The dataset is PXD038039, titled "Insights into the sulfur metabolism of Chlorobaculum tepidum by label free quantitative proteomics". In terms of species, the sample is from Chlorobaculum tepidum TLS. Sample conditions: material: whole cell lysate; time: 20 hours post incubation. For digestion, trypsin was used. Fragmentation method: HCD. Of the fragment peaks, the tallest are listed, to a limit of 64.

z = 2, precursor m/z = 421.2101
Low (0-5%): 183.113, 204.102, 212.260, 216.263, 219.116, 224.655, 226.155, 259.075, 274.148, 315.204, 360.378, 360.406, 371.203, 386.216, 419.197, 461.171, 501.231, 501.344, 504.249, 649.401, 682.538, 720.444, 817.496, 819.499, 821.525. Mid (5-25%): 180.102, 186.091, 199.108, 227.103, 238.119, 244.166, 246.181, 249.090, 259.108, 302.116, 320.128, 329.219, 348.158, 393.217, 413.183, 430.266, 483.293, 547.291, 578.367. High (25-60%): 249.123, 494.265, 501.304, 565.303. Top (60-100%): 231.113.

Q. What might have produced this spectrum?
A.
1) EFATM(ox)VK [0.99]

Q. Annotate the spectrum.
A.
246.181: y2
249.123: a2
259.108: b2-H2O
274.148: y5-H2O(2+)
302.116: int ATM(ox)-H2O
320.128: int ATM(ox)
329.219: y3-CH4SO
348.158: b3
393.217: y3
419.197: int ATM(ox)V
430.266: y4-CH4SO
494.265: y4
501.304: y5-CH4SO
547.291: y5-H2O
565.303: y5

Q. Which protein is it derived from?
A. Prephenate dehydratase (pheA, Q8KBW6), residues 264 to 270.

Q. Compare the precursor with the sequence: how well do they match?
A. The error is +0.6 ppm relative to the theoretical m/z of 421.2098.

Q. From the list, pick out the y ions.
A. y2, y3, y4 and y5.